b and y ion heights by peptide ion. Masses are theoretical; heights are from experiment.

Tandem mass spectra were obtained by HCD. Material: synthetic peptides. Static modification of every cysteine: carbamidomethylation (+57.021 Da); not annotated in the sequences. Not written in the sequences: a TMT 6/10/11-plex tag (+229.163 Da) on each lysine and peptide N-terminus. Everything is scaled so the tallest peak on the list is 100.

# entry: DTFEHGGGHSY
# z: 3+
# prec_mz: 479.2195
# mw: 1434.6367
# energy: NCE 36
m/e        Height     label
--------------------------------
182.081    29         y1+
269.113    17         y2+
345.197    19         b1+
357.651    4          y7++
406.172    4          y3+
430.211    22         b5++
446.245    52         b2+
458.722    17         b6++
463.194    1          y4+
487.232    29         b7++
515.743    48         b8++
520.215    2          y5+
577.237    13         y6+
584.273    5          b9++
593.313    57         b3+
627.789    3          b10++
714.295    6          y7+
722.356    100        b4+
859.415    8          b5+
916.436    5          b6+
973.458    7          b7+
1030.479   12         b8+
//

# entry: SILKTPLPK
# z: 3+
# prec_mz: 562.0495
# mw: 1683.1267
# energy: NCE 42
m/e        Height     label
--------------------------------
237.168    1          y2++
317.202    27         b1+
376.276    12         y1+
430.286    21         b2+
450.818    21         b4++
473.328    100        y2+
501.342    24         b5++
543.370    15         b3+
549.868    3          b6++
571.389    4          y6++
586.413    5          y3+
606.410    13         b7++
627.931    5          y7++
683.465    25         y4+
684.473    10         y8++
784.513    9          y5+
900.628    3          b4+
1001.676   2          b5+
1098.729   1          b6+
1211.813   2          b7+
//

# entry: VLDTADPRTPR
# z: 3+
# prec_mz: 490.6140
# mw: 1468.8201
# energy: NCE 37
m/e        Height     label
--------------------------------
175.119    2          y1+
265.164    1          y4++
272.172    2          y2+
313.690    100        y5++
329.239    6          b1+
373.219    3          y3+
442.323    3          b2+
557.350    8          b3+
658.397    2          b4+
729.434    2          b5+
844.461    14         b6+
//